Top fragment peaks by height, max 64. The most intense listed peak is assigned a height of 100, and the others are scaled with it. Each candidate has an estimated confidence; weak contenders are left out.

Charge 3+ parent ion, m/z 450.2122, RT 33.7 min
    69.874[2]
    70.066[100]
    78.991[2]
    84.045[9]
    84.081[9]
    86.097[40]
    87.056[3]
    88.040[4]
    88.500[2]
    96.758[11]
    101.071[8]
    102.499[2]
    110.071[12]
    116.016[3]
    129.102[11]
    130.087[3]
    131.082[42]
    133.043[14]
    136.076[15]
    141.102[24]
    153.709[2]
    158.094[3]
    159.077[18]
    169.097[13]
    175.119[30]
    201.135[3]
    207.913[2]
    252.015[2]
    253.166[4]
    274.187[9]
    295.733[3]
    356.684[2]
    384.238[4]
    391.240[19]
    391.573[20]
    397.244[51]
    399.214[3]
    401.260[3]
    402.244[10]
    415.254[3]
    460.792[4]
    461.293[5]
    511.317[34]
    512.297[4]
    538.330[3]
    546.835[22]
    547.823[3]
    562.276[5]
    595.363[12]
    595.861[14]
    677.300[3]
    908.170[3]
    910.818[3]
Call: IRNQC[Carbamidomethyl]DC[Carbamidomethyl]QVR
Confidence: 99%
Elemental formula: C51H89N21O18S2
Calculated mass: 1347.6136 Da
Bonds covered: 7 of 9
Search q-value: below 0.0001
Source protein: K Homology domain-containing protein (TRIADDRAFT_64399, B3SCJ7)
Measured neutral mass: 1347.615 Da
Order taken from the database: I1-N3
Fragment assignments:
175.119: y1+
274.187: y2+
402.244: y3+
562.276: y4+
677.300: y5+
384.238: b3+
512.297: b4+
158.094: y1-NH3+
253.166: b2-NH3+
84.045: imm. Q-NH3
86.097: imm. L/I
87.056: imm. N
88.040: imm. D
101.071: imm. Q
133.043: imm. C(cam)

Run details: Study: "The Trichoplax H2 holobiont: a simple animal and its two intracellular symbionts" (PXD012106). Organism of origin: Trichoplax sp. H2. Sample conditions: material: whole animals. Proteins were proteolysed with trypsin. Note that the data were acquired on Q Exactive with HCD fragmentation.